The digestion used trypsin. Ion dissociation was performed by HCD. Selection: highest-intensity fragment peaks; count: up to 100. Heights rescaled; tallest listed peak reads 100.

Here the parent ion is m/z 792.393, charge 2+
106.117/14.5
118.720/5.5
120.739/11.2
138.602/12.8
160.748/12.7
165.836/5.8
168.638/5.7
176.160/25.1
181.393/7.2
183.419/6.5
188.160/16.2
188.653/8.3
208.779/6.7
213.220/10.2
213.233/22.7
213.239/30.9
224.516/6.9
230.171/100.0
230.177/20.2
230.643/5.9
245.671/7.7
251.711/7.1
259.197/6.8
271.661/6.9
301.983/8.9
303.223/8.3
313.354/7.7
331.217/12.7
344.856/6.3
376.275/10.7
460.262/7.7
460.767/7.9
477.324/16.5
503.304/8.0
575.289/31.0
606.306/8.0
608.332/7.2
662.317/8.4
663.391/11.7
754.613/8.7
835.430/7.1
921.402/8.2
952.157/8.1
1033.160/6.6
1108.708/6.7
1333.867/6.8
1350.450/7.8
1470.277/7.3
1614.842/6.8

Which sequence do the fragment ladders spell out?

The precursor appears at m/z 792.393 with charge 2+; its neutral mass is 1582.771 Da.

y series | from C-terminus | start H2O + H+ (19.018):
y1 376.275: +357.257 = K(+229.16)
y2 477.324: +101.049 = T
y? 663.391: +186.067 = possibly W, or A + D, or E + G (order not shown)
y? 835.430: +172.039 = possibly D + G (order not shown)
Remaining mass between the last y ion and MH+: 748.35 = residues left unassigned

b series, N-terminal residue first, counted from a proton (1.007):
b1 331.217: +330.210 = T with the terminal +229.16
b2 460.262: +129.045 = E
b3 575.289: +115.027 = D
b4 662.317: +87.028 = S
b? 921.402: +259.085 = possibly C(+57.02) + V, or M + Q (order not shown)

Between the cleavages of b 662.317 and y 835.430, by the precursor mass: 87.04 = S

What the steps support is [TMT6plex]-TEDSS[172.039 Da][186.067 Da]TK[TMT6plex]; they leave the rest open.

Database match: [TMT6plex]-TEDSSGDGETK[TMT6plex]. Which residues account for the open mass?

The gap of 172.039 is GD, calculated 172.048.
The gap of 186.067 is GE, calculated 186.064.
Total: 1582.773 Da calculated, 1582.771 Da from the precursor.

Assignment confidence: 99%
Fragment ions: 230.171: cleaved tag, 303.223: a1, 331.217: b1, 376.275: y1, 460.262: b2, 477.324: y2, 575.289: b3, 662.317: b4, 663.391: y4, 835.430: y6, 921.402: b7